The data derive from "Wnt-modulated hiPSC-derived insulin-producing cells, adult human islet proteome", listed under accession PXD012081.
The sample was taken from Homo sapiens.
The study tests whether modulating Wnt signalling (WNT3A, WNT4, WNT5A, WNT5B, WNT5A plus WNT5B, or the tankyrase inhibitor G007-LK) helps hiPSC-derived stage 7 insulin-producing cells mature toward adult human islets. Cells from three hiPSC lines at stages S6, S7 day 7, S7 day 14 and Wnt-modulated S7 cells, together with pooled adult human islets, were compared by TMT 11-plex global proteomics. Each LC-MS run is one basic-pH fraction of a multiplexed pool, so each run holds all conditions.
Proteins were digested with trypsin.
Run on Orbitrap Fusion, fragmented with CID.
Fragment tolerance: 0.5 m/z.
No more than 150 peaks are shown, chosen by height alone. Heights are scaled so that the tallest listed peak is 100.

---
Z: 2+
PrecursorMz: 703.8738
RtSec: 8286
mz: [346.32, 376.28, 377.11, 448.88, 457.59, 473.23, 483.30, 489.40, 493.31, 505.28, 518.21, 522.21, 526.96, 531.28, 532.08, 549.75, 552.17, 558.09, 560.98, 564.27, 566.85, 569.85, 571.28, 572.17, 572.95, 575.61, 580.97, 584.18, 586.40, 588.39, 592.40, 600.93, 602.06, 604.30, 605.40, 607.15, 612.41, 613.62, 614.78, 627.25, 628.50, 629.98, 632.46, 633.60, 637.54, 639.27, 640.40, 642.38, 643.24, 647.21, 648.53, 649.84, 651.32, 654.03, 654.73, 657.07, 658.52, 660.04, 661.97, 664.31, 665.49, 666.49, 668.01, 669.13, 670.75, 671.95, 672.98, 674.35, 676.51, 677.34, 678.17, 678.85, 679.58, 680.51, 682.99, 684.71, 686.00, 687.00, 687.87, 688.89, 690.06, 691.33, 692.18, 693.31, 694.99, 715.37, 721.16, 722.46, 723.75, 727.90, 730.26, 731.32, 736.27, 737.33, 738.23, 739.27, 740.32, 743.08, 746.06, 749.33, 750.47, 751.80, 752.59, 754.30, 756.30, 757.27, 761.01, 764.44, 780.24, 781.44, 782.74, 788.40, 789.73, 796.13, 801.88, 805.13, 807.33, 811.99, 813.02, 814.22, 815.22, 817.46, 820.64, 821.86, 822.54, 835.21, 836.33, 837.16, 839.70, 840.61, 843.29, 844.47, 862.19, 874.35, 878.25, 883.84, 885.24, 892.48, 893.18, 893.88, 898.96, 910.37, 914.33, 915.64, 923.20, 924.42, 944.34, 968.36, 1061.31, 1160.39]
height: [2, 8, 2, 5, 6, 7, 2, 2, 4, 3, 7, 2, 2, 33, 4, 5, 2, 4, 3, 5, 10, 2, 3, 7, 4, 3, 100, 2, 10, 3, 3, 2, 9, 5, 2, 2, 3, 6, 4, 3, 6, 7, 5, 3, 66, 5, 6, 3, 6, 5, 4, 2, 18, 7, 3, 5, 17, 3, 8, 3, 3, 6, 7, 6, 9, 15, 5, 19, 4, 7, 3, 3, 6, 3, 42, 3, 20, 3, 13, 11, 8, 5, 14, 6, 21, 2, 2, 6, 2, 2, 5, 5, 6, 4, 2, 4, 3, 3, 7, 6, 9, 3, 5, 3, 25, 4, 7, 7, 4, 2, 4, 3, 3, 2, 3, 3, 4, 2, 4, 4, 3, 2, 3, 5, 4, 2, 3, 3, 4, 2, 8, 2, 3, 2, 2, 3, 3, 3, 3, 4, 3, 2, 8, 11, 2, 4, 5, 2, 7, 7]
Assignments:
651.32  y6+
572.17  b3+
643.24  b4+
756.30  b5+
843.29  b6+
914.33  b7+
694.99  p-H2O++
757.27  b5+ isotope
844.47  b6+ isotope
Best candidate: (+229.16)-DLNALSAM(+15.99)VLD
Confidence: high
Also possible: nothing close
Molecular formula: C57[13C]4H104N13[15N]O21S | Theoretical neutral mass: 1405.7326 Da | Share of listed intensity explained: 10% | Backbone bonds with an ion: 5 of 10 | Species: Homo sapiens | Observed mass: 1405.733 Da